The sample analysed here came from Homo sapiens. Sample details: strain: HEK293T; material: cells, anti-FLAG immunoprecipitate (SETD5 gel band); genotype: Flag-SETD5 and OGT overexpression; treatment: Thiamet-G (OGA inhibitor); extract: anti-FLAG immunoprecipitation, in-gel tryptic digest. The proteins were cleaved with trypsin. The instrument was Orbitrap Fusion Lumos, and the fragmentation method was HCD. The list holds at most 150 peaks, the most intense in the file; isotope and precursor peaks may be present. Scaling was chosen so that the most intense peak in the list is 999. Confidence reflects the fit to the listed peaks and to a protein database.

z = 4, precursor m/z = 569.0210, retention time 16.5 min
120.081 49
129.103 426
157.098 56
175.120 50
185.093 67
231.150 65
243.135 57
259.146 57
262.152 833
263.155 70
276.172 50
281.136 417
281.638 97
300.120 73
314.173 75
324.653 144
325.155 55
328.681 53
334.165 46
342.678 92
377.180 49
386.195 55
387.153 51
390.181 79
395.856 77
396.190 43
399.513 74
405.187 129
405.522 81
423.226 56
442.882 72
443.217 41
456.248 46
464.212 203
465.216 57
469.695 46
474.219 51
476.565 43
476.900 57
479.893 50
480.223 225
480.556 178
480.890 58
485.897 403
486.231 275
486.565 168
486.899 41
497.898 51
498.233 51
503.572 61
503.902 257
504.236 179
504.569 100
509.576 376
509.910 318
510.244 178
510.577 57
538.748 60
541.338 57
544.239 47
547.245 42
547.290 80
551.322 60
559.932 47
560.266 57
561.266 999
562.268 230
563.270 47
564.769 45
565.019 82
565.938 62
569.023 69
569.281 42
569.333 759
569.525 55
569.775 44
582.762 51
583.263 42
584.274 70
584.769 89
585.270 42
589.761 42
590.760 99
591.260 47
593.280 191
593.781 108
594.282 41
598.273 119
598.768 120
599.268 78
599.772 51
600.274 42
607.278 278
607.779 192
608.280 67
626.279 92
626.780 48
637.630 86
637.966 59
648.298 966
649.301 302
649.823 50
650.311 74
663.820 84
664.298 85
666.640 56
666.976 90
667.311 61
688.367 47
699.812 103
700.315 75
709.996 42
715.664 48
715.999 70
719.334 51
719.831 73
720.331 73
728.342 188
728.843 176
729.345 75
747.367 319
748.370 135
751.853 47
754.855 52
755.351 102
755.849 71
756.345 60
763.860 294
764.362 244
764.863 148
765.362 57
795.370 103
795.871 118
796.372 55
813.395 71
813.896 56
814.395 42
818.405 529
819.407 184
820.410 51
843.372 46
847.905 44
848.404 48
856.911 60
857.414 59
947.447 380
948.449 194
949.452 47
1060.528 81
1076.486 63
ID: KFSPSHSSMSHLEAVSPSDSR
Conf.: almost certain
Mods: none; Precursor mass error: +0.3 ppm; Intensity explained: 73%; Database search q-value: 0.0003; Protein: Histone-lysine N-methyltransferase SETD5 (SETD5, Q9C0A6); Protein positions: 1129-1149; Observed mass: 2272.055 Da
Fragment annotation:
m/z 175.120: y1
m/z 262.152: y2
m/z 377.180: y3
m/z 464.212: y4
m/z 561.266: y5
m/z 281.136: y5^2+
m/z 648.298: y6
m/z 324.653: y6^2+
m/z 747.367: y7
m/z 818.405: y8
m/z 947.447: y9
m/z 1060.528: y10
m/z 751.853: y14^2+
m/z 795.370: y15^2+
m/z 637.630: y18^3+
m/z 666.640: y19^3+
m/z 715.664: y20^3+
m/z 276.172: b2
m/z 547.290: b5
m/z 342.678: b6^2+
m/z 386.195: b7^2+
m/z 1076.486: b10
m/z 538.748: b10^2+
m/z 607.278: b11^2+
m/z 405.187: b11^3+
m/z 663.820: b12^2+
m/z 442.882: b12^3+
m/z 728.342: b13^2+
m/z 485.897: b13^3+
m/z 763.860: b14^2+
m/z 509.576: b14^3+
m/z 813.395: b15^2+
m/z 856.911: b16^2+
m/z 544.239: y5-NH3
m/z 259.146: b2-NH3
m/z 334.165: b6-NH3^2+
m/z 598.273: b11-H2O^2+
m/z 598.768: b11-NH3^2+
m/z 719.334: b13-H2O^2+
m/z 719.831: b13-NH3^2+
m/z 754.855: b14-H2O^2+
m/z 755.351: b14-NH3^2+
m/z 847.905: b16-H2O^2+
m/z 564.769: precursor-NH3^4+
m/z 569.023: precursor^4+
m/z 157.098: SP-CO internal
m/z 185.093: SP internal
m/z 243.135: LE internal
m/z 300.120: PSD internal
m/z 314.173: LEA internal
m/z 387.153: SPSD internal
m/z 120.081: imm. F
m/z 263.155: y2 13C
m/z 281.638: y5^2+ 13C
m/z 325.155: y6^2+ 13C
m/z 405.522: b11^3+ 13C
m/z 443.217: b12^3+ 13C
m/z 465.216: y4 13C
m/z 486.231: b13^3+ 13C
m/z 486.565: b13^3+ 13C2
m/z 486.899: b13^3+ 13C3
m/z 509.910: b14^3+ 13C
m/z 510.244: b14^3+ 13C2
m/z 510.577: b14^3+ 13C3
m/z 562.268: y5 13C
m/z 563.270: y5 13C2
m/z 565.019: precursor-NH3^4+ 13C
m/z 599.268: b11-NH3^2+ 13C
m/z 599.772: b11-NH3^2+ 13C2
m/z 600.274: b11-NH3^2+ 13C3
m/z 607.779: b11^2+ 13C
m/z 608.280: b11^2+ 13C2
m/z 637.966: y18^3+ 13C
m/z 649.301: y6 13C
m/z 666.976: y19^3+ 13C
m/z 667.311: y19^3+ 13C2
m/z 715.999: y20^3+ 13C
m/z 720.331: b13-NH3^2+ 13C
m/z 728.843: b13^2+ 13C
m/z 729.345: b13^2+ 13C2
m/z 748.370: y7 13C
m/z 755.849: b14-NH3^2+ 13C
m/z 756.345: b14-NH3^2+ 13C2
m/z 764.362: b14^2+ 13C
m/z 764.863: b14^2+ 13C2
m/z 765.362: b14^2+ 13C3
m/z 795.871: y15^2+ 13C
m/z 796.372: y15^2+ 13C2
m/z 813.896: b15^2+ 13C
m/z 814.395: b15^2+ 13C2
m/z 819.407: y8 13C
m/z 820.410: y8 13C2
m/z 848.404: b16-H2O^2+ 13C
m/z 857.414: b16^2+ 13C
m/z 948.449: y9 13C
m/z 949.452: y9 13C2